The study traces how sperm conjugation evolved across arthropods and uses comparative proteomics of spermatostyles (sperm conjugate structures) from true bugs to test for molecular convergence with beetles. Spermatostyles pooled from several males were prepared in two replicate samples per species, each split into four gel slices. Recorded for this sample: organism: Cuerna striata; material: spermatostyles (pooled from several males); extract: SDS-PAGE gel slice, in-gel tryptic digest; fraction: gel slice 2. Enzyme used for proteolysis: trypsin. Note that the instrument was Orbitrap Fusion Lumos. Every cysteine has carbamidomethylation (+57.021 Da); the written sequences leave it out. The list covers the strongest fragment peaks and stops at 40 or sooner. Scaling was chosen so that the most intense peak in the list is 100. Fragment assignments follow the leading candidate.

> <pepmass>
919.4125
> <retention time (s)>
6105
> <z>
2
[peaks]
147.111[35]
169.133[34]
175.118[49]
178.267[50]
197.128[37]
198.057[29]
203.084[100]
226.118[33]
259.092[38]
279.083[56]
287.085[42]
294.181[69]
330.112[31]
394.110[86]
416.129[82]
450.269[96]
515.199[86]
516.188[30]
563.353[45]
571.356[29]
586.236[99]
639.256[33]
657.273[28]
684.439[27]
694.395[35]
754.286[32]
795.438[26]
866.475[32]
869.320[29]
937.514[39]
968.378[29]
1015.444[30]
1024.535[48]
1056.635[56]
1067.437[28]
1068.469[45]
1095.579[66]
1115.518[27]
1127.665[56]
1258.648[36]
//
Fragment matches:
  147.11 y1
  294.18 y2
  450.27 y4
  563.35 y5
  694.40 y6
  795.44 y7
  866.48 y8
  937.51 y9
  1024.54 y10
  1095.58 y11
  1258.65 y12
  279.08 b2
  394.11 b3
  330.11 b3-CH4SO
ID: M[+15.9949]MDADYASAATMLGVFK, tentative or MM[+15.9949]DADYASAATMLGVFK, tentative
These differ only in where the modification sits.